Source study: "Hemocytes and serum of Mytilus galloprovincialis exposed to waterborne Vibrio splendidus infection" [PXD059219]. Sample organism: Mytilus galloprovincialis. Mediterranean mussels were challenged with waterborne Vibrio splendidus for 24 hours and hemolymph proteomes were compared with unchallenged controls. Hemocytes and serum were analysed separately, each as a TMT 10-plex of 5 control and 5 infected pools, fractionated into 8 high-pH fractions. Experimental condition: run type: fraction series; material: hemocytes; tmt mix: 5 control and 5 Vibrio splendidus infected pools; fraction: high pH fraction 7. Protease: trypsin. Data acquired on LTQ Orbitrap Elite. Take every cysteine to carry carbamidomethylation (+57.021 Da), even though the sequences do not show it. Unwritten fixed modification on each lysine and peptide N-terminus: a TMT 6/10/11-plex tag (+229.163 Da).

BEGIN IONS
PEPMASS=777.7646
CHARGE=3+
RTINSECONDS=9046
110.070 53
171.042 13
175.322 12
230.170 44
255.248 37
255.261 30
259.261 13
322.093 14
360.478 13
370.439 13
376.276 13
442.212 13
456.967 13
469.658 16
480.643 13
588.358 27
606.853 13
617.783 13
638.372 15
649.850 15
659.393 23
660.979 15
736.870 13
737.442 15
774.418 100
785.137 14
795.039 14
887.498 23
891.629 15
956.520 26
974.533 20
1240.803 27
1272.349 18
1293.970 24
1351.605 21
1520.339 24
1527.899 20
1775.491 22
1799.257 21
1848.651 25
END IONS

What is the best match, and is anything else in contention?
GTSIADISPWHTVVFDK [confident]

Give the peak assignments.
774.418	b6
110.070	Imm-H
230.170	tag ion
588.358	b4
956.520	b8-H2O
887.498	b7
659.393	b5
974.533	b8
638.372	y3
737.442	y4
376.276	y1

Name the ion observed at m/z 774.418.
At m/z 774.418: b6, corresponding to the first 6 residues (GTSIAD), charge 1+.